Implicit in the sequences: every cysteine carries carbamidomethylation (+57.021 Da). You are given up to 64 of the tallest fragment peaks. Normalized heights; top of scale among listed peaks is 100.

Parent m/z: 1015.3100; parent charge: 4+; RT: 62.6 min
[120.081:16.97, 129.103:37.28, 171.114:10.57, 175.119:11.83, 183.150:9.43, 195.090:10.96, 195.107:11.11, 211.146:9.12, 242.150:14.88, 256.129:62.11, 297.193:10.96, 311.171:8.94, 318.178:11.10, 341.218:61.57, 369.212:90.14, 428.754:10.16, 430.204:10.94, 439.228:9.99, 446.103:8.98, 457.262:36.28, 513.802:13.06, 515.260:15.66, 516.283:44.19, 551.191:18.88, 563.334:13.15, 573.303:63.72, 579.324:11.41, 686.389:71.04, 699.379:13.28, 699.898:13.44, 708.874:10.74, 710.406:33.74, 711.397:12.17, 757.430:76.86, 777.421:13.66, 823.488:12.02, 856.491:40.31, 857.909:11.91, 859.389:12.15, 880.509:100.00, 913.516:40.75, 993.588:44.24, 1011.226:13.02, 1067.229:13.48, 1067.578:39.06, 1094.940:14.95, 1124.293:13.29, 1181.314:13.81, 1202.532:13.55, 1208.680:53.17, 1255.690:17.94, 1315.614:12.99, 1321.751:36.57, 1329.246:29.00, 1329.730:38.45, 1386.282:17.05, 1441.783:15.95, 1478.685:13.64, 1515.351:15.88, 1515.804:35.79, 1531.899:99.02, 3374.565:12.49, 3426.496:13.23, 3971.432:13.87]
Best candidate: [Carbamyl]-TGGLFGLAVGLMQLFSDYKEDLKPLLNTLGLFFQIR
Certainty: 90%
Alternative assignments: n/a
Elemental formula: C190H297N45O51S; Mass error: +8.8 ppm; Backbone bonds with an ion: 12 of 35; Organism: Homo sapiens; Measured neutral mass: 4057.211 Da
Explained peaks: 175.119 [y1]; 563.334 [y4]; 710.406 [y5]; 823.488 [y6]; 880.509 [y7]; 993.588 [y8]; 1208.680 [y10]; 1321.751 [y11]; 1531.899 [y13]; 1255.690 [y21++]; 1329.246 [y22++]; 1067.229 [y27+++]; 242.150 [internal-GLA]; 341.218 [internal-LLN]; 120.081 [immonium F]

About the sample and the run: Sample from Homo sapiens. For digestion, trypsin was used. Precursor fragmentation: HCD.